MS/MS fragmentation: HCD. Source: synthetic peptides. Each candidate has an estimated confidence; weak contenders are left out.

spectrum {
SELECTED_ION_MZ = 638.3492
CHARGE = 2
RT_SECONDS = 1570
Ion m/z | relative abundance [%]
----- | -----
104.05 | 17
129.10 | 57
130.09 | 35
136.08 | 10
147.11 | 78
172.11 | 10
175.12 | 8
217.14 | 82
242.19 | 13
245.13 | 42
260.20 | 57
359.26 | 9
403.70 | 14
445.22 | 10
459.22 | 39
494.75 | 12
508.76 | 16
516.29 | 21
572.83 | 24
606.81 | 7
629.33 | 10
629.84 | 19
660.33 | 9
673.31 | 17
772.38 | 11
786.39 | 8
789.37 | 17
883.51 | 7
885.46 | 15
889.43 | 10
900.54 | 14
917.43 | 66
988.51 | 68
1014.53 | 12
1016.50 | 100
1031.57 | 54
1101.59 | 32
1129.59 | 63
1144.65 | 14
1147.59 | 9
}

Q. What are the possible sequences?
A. MLMQREQVLK
Estimated confidence: 0.99

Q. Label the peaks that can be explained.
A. 1016.50 is b8, 217.14 is a2, 147.11 is y1, 988.51 is a8, 917.43 is b7, 1129.59 is b9, 260.20 is y2, 129.10 is y1-H2O, 1031.57 is y8, 245.13 is b2, 459.22 is b7^2, 130.09 is y1-NH3, 1101.59 is a9, 572.83 is y9^2, 516.29 is y8^2, 629.84 is precursor-NH3^2, 789.37 is b6, 104.05 is immonium M, 508.76 is b8^2, 1144.65 is y9, 242.19 is y2-H2O, 1014.53 is y8-NH3, 889.43 is a7, 660.33 is b5, 359.26 is y3, 883.51 is y7-NH3